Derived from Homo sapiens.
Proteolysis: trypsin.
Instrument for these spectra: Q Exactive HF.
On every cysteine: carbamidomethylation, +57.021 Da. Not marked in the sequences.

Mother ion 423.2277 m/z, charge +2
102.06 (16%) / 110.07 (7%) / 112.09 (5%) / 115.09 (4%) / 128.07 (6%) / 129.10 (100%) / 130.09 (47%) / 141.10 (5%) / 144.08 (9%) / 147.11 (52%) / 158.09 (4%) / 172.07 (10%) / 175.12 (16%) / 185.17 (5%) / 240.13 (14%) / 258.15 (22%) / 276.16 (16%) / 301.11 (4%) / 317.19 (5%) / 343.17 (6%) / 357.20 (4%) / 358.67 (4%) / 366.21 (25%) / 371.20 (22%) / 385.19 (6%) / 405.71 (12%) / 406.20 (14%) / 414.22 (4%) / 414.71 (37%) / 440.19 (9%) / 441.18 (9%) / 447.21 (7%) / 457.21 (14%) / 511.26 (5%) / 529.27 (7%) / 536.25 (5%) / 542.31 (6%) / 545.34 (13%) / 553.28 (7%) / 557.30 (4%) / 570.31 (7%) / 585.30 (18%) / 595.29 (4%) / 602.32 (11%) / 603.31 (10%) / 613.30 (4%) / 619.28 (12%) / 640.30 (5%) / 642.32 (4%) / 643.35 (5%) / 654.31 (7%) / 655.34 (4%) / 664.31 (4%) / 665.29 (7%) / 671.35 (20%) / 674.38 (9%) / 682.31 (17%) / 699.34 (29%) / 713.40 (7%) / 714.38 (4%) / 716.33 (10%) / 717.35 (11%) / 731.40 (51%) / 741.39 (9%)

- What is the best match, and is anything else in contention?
  #1 NGERIEK (confident, 99%)

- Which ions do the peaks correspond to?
  102.06 is E immonium; 112.09 is R-17 immonium; 129.10 is y1-18; 130.09 is y1-17; 144.08 is a2; 147.11 is y1; 172.07 is b2; 258.15 is y2-18; 276.16 is y2; 301.11 is b3; 343.17 is internal GER; 357.20 is y6-18^2; 366.21 is y6^2; 414.22 is precursor-18^2; 414.71 is precursor-17^2; 440.19 is b4-17; 457.21 is b4; 545.34 is y4; 553.28 is b5-17; 570.31 is b5; 671.35 is a6; 674.38 is y5; 682.31 is b6-17; 699.34 is b6; 713.40 is y6-18; 714.38 is y6-17; 731.40 is y6

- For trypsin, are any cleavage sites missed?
  Yes; the enzyme missed 1, after R4.